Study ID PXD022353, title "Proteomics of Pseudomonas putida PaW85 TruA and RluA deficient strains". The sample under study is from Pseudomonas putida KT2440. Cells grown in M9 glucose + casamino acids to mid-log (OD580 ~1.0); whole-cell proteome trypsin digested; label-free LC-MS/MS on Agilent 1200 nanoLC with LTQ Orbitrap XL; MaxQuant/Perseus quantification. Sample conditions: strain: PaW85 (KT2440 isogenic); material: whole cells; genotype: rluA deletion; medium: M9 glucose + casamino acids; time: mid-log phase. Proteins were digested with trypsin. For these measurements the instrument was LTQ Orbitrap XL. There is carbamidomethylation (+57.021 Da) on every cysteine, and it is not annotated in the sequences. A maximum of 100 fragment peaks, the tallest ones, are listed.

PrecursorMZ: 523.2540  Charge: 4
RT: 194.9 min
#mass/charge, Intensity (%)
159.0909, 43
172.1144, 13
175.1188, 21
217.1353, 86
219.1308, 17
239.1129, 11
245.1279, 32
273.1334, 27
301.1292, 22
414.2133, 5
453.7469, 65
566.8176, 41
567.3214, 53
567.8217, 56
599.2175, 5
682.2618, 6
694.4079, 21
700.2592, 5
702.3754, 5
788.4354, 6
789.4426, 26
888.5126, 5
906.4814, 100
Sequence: THDMNTANWIPDLFMKR (0.90)
Modifications: none | Matched intensity: 49% | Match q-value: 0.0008 | Protein's organism: Pseudomonas putida | Order not fixed by the main ion series: T1-H2, D3-N5, A7-I10, P11-D12, L13-K16
Assignments: 159.09 immonium W, 175.12 y1, 239.11 b2, 273.13 internal NW-CO, 301.13 internal NW, 414.21 internal NWI, 453.75 y7^2+, 599.22 b5, 682.26 b6-H2O, 694.41 y5, 700.26 b6, 906.48 y7